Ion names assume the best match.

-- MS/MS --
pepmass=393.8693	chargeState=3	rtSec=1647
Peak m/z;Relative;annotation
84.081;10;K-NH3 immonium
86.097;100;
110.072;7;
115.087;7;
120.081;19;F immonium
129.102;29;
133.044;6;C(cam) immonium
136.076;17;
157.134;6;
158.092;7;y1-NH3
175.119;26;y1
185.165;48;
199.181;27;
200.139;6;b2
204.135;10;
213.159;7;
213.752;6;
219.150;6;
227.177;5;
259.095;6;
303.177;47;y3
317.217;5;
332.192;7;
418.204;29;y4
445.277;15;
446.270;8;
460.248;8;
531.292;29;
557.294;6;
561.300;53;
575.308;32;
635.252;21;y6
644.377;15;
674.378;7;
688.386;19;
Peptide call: AKFVVGC(cam)DGAR - 99%
Monoisotopic mass: 1178.5866 Da

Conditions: The sample was sourced from Microbacterium sp. Digestion: trypsin. Measurements were performed with Q Exactive HF as the instrument.